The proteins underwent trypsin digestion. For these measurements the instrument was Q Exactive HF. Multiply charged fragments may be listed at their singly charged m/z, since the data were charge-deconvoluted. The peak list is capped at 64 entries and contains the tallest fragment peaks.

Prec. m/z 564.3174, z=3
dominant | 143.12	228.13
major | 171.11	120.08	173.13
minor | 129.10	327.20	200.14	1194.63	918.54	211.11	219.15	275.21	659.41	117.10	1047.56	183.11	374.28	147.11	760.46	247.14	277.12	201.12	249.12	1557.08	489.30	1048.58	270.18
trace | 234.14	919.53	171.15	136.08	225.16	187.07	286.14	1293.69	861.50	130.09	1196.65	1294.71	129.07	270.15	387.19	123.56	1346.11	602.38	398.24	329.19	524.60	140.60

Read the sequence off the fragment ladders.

The neutral mass calculated from the precursor m/z 564.3174 and charge 3+ is 1689.930 Da.

In the y series, reading runs from the C-terminus and begins at water plus a proton (19.018):
y1 147.11: +128.09 = K
y2 275.21: +128.10 = K
y3 374.28: +99.07 = V
y4 489.30: +115.02 = D
y5 602.38: +113.08 = L/I
y6 659.41: +57.03 = G
y7 760.46: +101.05 = T
y8 861.50: +101.04 = T
y9 918.54: +57.04 = G
y10 1047.56: +129.02 = E
y11 1194.63: +147.07 = F
y12 1293.69: +99.06 = V
Spacing between the final y ion and MH+: 397.25 = an unassigned stretch

b ladder (N-terminus first), start = proton (1.007):
b2 171.11: +170.10 = maybe A + V, or G + L/I; order not shown
b3 270.18: +99.07 = V
b4 398.24: +128.06 = Q

These steps get as far as <170.10>VQVFEGTTGLDVKK, leaving the gaps open. Each L may be isoleucine.

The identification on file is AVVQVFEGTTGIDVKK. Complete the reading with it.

The gap of 170.10 is AV, calculated 170.106.
The peptide's calculated mass is 1689.930 Da.

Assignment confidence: high
Fragment matches:
mz,ion
120.08,immonium F
129.10,y1-H2O
130.09,y1-NH3
143.12,a2
147.11,y1
171.11,b2
187.07,int(EG)
200.14,int(VQ-CO)
219.15,int(VF-CO)
228.13,int(VQ)
247.14,int(VF)
249.12,int(FE-CO)
270.18,b3
275.21,y2
277.12,int(FE)
286.14,int(GID)
327.20,int(VVQ)
374.28,y3
387.19,int(TGID)
398.24,b4
489.30,y4
602.38,y5
659.41,y6
760.46,y7
861.50,y8
918.54,y9
1047.56,y10
1194.63,y11
1293.69,y12